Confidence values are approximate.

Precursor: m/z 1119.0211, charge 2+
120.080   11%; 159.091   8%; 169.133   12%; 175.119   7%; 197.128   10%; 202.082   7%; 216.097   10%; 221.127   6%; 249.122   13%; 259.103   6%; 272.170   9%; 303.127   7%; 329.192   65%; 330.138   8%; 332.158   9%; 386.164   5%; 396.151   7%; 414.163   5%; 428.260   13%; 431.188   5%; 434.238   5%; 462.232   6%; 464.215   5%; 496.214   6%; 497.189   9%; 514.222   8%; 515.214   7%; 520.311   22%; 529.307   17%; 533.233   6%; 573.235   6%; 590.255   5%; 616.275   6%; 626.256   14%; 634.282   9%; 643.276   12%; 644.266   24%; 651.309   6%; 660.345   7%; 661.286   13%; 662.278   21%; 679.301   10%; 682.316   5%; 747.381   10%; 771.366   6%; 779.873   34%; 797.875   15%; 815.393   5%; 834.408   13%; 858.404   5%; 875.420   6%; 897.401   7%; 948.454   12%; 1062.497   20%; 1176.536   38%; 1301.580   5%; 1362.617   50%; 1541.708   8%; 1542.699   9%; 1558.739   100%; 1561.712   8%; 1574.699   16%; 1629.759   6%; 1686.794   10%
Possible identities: {"FTTNSGAPVWNNNSSMTVGPR": "firm"}
PTMs: none; Theoretical neutral mass: 2236.0331 Da; Mass error: -2.4 ppm; Intensity explained: 74%; Cleavages seen: 17 of 20; Specificity: one end was not made by the enzyme; Residues whose order the peaks leave open: F1-T2, T3-N4, P8-V9
Identified fragments:
175.12 y1
272.17 y2
329.19 y3
428.26 y4
529.31 y5
660.35 y6
747.38 y7
834.41 y8
948.45 y9
1062.50 y10
1176.54 y11
1362.62 y12
1558.74 y14
779.87 y14++
1629.76 y15
815.39 y15++
1686.79 y16
249.12 b2
464.22 b4
679.30 b7
875.42 b9
1541.71 y14-NH3
771.37 y14-NH3++
332.16 b3-H2O
533.23 b5-H2O
590.26 b6-H2O
661.29 b7-H2O
662.28 b7-NH3
858.40 b9-NH3
221.13 a2
651.31 a7
169.13 int. PV-CO
197.13 int. PV
202.08 int. NS
216.10 int. TN
259.10 int. NSG
303.13 int. TNS
330.14 int. NSGA
120.08 F immonium
159.09 W immonium
1542.70 y14-NH3 isotope

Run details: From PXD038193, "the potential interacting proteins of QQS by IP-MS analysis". Sample organism: Arabidopsis thaliana. Proteins were digested with trypsin. Fragmentation: HCD; instrument: LTQ.